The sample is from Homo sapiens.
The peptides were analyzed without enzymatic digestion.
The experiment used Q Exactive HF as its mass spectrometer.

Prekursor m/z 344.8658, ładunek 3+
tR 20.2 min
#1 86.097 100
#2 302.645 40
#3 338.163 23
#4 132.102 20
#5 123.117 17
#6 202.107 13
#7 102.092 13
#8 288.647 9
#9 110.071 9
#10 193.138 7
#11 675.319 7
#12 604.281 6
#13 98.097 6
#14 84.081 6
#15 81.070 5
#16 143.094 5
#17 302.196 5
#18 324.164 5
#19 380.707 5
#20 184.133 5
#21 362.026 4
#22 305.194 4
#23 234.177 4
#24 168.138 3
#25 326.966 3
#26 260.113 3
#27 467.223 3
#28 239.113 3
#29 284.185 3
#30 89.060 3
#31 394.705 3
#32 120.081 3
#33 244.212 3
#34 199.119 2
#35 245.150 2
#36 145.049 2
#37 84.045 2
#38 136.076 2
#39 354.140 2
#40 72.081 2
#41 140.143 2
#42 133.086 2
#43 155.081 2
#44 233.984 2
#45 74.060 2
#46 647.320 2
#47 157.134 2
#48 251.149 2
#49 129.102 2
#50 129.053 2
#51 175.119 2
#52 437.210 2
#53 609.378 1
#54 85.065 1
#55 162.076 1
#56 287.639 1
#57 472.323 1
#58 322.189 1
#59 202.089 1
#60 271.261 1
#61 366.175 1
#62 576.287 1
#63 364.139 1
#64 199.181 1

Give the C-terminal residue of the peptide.
That is leucine or isoleucine (L/I).

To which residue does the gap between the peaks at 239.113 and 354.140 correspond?
The gap amounts to 115.027; the matching residue is aspartate (D) at residue mass 115.027.

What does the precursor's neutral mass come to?
1031.576 Da, i.e. (m/z − 1.00728) × 3.

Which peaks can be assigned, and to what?
y(1) (132.102); b(2) (239.113); b(3) (354.140); b(4) (467.223); b(5) (604.281); b(5)++ (302.645); b(6) (675.319); b(6)++ (338.163); b(7)++ (394.705); a(1) (74.060); a(5) (576.287); a(6) (647.320); IH internal (251.149); IHA internal (322.189); HDI internal (366.175); DIHA internal (437.210); imm(L/I) (86.097); imm(H) (110.071)

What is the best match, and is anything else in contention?
THDIHALIL - high

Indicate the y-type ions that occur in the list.
y1.

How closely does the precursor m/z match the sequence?
The error is -0.8 ppm, given a calculated m/z of 344.8661.

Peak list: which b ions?
b2, b3, b4, b5, b6 and b7.